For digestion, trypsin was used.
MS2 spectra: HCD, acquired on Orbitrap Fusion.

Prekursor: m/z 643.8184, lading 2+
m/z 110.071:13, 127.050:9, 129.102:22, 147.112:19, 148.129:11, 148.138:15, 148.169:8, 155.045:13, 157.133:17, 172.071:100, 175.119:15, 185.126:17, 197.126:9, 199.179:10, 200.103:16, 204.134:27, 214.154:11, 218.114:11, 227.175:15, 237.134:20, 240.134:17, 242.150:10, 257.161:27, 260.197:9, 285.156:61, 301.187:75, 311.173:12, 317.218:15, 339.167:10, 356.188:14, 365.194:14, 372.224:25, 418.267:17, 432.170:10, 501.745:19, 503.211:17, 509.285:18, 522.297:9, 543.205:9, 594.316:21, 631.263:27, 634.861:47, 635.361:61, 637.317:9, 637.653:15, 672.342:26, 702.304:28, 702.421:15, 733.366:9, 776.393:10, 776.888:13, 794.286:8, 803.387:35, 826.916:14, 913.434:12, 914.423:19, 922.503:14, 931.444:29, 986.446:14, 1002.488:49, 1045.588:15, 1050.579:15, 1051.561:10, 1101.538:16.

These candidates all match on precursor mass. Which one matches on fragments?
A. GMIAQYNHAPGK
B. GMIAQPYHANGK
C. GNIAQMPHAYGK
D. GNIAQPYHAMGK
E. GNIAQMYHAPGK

It is E, GNIAQMYHAPGK. b and y ion matches: 6 for A, 2 for B, 10 for C, 9 for D and 14 for E.

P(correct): 0.99
Annotated peaks:
- b(2), 172.071
- y(3), 301.187
- b(3), 285.156
- y(9), 1002.488
- y(7), 803.387
- y(8), 931.444
- a(3), 257.161
- y(2), 204.134
- y(6), 672.342
- y(4), 372.224
- y(1)-H2O, 129.102
- y(8)-NH3, 914.423
- y(9)++, 501.745
- y(1), 147.112
- y(5), 509.285
- int AQ, 200.103
- b(9), 986.446
- b(4), 356.188
- b(2)-NH3, 155.045
- Imm-H, 110.071
- b(4)-NH3, 339.167
- int MYH, 432.170